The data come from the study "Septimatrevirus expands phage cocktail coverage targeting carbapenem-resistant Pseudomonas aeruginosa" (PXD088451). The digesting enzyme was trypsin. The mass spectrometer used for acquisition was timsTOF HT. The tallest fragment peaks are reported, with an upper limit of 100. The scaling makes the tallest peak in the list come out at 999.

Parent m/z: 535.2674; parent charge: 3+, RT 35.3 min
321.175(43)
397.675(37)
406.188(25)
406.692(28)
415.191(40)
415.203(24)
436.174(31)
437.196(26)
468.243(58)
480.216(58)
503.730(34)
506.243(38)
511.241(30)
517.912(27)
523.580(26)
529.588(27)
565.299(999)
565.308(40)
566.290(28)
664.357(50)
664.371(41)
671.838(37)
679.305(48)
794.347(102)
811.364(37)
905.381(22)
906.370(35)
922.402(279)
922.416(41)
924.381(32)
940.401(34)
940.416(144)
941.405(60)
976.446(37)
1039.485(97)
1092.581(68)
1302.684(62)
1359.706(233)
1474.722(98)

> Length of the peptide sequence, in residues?
A total of 15 residues.

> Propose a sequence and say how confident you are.
EDGPNKGNQVPFSSK
Chance of being right: 99%

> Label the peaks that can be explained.
321.18	y3
397.68	b8-18(2+)
468.24	y4
511.24	b10-18(2+)
529.59	precursor-17(3+)
565.30	y5
664.37	y6
671.84	y13-17(2+)
794.35	b8-18
922.40	b9-18
940.42	b9
1039.49	b10
1302.68	y12
1359.71	y13
1474.72	y14

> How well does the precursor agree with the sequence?
The error is +10.3 ppm, given a calculated m/z of 535.2619.

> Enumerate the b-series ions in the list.
b9 and b10.

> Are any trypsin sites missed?
Yes: after K6 (1 in all).